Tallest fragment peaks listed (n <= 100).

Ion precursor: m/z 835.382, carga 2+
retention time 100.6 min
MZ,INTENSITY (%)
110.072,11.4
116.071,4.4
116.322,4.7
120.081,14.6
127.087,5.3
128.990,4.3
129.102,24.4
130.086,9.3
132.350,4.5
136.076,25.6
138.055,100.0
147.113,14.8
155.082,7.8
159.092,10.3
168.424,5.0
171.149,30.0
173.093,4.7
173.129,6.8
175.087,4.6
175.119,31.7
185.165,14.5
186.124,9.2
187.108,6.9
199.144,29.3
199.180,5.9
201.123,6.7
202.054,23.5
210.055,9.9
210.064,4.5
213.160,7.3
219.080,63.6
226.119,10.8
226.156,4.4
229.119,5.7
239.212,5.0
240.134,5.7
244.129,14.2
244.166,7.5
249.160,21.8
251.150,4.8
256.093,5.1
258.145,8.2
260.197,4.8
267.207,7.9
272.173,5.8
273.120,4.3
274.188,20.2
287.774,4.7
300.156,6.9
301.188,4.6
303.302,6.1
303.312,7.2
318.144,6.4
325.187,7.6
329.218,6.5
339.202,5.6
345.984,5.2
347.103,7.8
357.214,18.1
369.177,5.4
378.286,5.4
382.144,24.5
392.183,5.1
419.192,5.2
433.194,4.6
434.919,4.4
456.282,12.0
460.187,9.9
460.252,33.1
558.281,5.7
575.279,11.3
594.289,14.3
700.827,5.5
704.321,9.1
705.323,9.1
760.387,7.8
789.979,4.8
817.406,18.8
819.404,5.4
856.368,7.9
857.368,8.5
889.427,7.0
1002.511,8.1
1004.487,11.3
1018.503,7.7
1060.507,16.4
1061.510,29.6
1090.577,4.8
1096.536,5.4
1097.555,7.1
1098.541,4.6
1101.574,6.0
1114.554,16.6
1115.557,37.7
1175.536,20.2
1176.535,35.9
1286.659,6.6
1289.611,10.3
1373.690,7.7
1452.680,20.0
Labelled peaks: b2+ at 219.080, y4+ at 460.252, y1+ at 175.119, Y immonium at 136.076, b3+ at 382.144, y2+ at 274.188, y10+ at 1175.536, y7+ at 817.406, y9+ at 1060.507, y5+ at 575.279, W immonium at 159.092, y6+ at 704.321, b2-CH4SO+ at 155.082, b3-CH4SO+ at 318.144, internal YID at 392.183
ID: AM(ox)YIDGWIEDGEVR
Confidence in the match: very strong
Mods: oxidation on M2; Formula: C73H108N18O25S; Calculated monoisotopic mass: 1668.7454 Da; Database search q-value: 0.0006; Organism: Mus musculus; Precursor neutral mass: 1668.749 Da; Stretches of unproven order: A1-M2, G6-W7, G11-E12

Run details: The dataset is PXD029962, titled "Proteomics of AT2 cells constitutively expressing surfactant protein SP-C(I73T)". Source species: Mus musculus. The sample: strain: C57BL/6J; material: isolated lung alveolar type 2 cells; genotype: Sftpc I73T knock-in (I73T/CreERT). Digestion: trypsin. Fragmentation was carried out by HCD, with Q Exactive HF as the instrument.